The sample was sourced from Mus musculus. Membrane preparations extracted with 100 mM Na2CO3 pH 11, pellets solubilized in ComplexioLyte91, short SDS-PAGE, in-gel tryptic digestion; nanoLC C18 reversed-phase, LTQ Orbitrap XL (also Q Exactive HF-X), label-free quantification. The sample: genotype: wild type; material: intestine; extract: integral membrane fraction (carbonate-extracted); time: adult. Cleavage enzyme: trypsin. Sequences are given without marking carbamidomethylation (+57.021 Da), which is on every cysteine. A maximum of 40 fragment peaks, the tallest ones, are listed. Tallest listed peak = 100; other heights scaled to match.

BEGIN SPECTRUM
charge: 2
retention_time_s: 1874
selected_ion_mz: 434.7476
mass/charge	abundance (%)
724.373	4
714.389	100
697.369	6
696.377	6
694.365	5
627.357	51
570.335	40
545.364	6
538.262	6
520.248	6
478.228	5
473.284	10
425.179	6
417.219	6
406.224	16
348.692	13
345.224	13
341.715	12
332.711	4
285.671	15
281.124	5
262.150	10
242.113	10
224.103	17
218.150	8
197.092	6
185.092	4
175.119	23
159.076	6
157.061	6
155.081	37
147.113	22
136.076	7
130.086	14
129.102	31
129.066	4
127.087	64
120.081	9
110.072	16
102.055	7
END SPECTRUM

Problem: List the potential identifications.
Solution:
1) DAHTIIAK (0.99)

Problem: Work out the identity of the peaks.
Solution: y1 147.113; y2 218.150; y5 545.364; y6++ 341.715; b4 425.179; b5 538.262; y1-H2O 129.102; y1-NH3 130.086; y6-H2O++ 332.711; b5-H2O 520.248; a2 159.076; immonium H 110.072
Probable co-eluting peptide: GPSGPQGIR, 2+, precursor 434.73. Ions: b2 155.081; y1 175.119; b3 242.113; y3 345.224; y4 473.284; y5 570.335; y6 627.357; y7 714.389